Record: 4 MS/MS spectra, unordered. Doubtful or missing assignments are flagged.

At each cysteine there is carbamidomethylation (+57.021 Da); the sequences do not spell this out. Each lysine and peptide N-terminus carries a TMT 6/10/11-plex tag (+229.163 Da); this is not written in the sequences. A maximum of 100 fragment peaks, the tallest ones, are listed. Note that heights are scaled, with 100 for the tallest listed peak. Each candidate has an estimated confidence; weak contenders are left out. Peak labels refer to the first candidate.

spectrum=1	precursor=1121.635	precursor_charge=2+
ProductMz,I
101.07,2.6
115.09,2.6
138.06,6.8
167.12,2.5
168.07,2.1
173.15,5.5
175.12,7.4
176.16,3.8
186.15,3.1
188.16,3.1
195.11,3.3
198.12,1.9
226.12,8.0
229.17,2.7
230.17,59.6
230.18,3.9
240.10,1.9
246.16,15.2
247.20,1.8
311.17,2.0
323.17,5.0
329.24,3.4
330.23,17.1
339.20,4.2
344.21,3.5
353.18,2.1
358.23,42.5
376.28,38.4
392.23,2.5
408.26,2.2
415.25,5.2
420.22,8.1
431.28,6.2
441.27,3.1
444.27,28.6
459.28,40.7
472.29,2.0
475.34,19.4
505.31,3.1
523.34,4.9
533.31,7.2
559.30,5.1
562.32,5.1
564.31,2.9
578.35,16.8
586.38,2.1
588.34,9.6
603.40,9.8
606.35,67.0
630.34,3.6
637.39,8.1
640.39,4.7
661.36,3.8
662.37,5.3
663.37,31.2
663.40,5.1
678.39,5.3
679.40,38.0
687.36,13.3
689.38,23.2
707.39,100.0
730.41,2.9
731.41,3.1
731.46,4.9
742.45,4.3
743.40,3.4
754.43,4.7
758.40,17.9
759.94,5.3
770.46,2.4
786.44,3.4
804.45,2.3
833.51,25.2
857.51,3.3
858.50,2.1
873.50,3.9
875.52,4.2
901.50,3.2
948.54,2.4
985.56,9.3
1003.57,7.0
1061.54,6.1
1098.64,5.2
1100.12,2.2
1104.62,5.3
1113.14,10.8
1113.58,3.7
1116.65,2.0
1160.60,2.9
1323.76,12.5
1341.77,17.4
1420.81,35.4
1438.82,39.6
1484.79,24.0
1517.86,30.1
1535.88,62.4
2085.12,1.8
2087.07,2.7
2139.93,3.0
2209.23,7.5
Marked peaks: no ion series assigned
Putative IDs: unknown

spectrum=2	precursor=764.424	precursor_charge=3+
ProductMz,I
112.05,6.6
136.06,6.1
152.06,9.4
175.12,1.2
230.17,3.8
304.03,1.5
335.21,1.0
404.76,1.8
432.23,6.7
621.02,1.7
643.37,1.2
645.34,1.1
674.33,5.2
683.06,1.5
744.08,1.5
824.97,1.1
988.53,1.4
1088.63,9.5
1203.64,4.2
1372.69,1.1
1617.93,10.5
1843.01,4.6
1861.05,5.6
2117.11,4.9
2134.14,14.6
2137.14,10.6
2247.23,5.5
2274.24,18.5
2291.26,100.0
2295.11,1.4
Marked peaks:
175.12	y1 +R
1617.93	y11
432.23	b2 +SN[Deamidated]
674.33	b4 +QN
1203.64	b7 +GKD
1843.01	y13-NH3
2291.26	p
230.17	whole tag
Putative IDs:
  SN[Deamidated]QNGKDSKPSSTPR, leaning, 65%
  SNQN[Deamidated]GKDSKPSSTPR, doubtful, 20%
Species: Homo sapiens

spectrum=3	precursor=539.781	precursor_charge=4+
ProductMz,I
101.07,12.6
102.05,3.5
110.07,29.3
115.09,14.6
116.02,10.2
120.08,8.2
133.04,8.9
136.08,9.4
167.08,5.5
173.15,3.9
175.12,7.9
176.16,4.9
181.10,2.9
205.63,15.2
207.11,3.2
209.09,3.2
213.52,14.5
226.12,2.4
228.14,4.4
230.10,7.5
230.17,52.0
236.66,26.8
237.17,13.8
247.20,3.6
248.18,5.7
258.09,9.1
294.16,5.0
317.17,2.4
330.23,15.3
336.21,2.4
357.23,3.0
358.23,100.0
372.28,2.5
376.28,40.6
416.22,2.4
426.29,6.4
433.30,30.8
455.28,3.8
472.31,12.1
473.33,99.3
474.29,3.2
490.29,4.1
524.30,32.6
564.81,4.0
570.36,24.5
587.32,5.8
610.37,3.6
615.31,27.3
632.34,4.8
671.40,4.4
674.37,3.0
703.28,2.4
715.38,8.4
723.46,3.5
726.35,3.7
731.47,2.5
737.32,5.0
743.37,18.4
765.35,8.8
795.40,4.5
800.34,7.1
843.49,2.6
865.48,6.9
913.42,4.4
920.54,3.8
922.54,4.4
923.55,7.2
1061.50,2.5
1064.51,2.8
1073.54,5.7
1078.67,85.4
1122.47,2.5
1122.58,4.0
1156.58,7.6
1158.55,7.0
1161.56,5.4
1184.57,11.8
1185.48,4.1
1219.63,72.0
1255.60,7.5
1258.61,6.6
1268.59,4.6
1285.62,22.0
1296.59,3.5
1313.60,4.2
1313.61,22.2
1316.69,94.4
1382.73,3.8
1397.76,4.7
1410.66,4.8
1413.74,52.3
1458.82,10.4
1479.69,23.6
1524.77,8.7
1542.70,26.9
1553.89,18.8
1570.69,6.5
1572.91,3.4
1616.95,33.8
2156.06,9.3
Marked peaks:
376.28	y1 +K
473.33	y2 +P
237.17	y2^2
843.49	y5 +PCI
1122.58	y7 +QE[Cation:Na]
1219.63	y8 +P
1316.69	y9 +P
1413.74	y10 +P
358.23	b1 +Q
455.28	b2 +P
615.31	b3 +C
743.37	b4 +Q
1313.61	b9
1410.66	b10 +P
1570.69	b11 +C
1524.77	y11-NH3
726.35	b4-NH3
1296.59	b9-NH3
330.23	a1
587.32	a3
715.38	a4
1285.62	a9
1542.70	a11
226.12	internal-QP
230.10	internal-PC-CO
258.09	internal-PC
101.07	imm. Q
133.04	imm. C(cam)
230.17	whole tag
Putative IDs:
  QPCQPPPQEPCIPK plus a sodium ion in place of a proton (+21.982 Da), site not determined, fairly confident, 90%

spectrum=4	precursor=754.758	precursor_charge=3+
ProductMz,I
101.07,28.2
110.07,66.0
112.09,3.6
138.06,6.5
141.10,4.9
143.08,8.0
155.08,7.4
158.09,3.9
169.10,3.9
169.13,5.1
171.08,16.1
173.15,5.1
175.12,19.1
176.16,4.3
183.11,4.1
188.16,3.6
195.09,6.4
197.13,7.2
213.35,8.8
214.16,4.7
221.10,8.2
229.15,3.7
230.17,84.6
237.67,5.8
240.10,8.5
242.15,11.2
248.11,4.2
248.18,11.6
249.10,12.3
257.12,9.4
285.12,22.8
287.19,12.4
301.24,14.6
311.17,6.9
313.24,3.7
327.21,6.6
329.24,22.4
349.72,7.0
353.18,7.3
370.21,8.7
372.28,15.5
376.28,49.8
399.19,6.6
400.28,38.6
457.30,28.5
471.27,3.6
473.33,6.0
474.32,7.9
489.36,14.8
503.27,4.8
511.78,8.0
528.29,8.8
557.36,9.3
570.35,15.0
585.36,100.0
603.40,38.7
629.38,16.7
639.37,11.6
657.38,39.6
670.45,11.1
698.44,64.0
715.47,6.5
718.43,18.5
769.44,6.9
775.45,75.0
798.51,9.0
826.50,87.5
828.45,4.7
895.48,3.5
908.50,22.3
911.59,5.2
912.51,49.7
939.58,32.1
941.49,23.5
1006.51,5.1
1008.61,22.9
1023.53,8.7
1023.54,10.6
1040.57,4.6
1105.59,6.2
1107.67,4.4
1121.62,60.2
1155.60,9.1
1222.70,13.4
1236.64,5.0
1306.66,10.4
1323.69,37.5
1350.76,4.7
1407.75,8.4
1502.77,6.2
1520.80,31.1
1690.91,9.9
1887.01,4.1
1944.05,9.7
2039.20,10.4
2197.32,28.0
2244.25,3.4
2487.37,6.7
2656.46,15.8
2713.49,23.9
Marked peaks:
376.28	y1 +K
489.36	y2 +L
603.40	y3 +N
718.43	y4 +D
775.45	y5 +G
912.51	y6 +H
1040.57	y7 +Q
1155.60	y8 +D
1323.69	y10 +S[Dehydrated]V
329.24	b1 +V
457.30	b2 +Q
585.36	b3 +Q
698.44	b4 +L
826.50	b5 +Q
939.58	b6 +I
1008.61	b7 +S[Dehydrated]
1107.67	b8 +V
1222.70	b9 +D
1350.76	b10 +Q
1887.01	b15
895.48	y6-NH3
1023.54	y7-NH3
511.78	y7-H2O^2
1306.66	y10-NH3
301.24	a1
557.36	a3
670.45	a4
798.51	a5
911.59	a6
141.10	internal-S[Dehydrated]V-CO
169.10	internal-S[Dehydrated]V
183.11	internal-IS[Dehydrated]
195.09	internal-HG
214.16	internal-QL-CO
242.15	internal-QL
257.12	internal-QQ
311.17	internal-QIS[Dehydrated]
370.21	internal-QQL
101.07	imm. Q
110.07	imm. H
230.17	whole tag
Putative IDs:
  VQQLQIS[Dehydrated]VDQHGDNLK, fairly confident, 85%
Mods: dehydration on S7; Matched intensity: 59%; Bonds covered: 15 of 15; Species: Homo sapiens; Order taken from the database: none

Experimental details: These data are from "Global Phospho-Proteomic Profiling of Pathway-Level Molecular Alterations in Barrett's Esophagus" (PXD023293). The sample was prepared from Homo sapiens. Proteins were cut into peptides with trypsin. Acquisition instrument: Q Exactive HF-X. Fragment m/z values are singly charged equivalents where a charge could be assigned, and as recorded otherwise.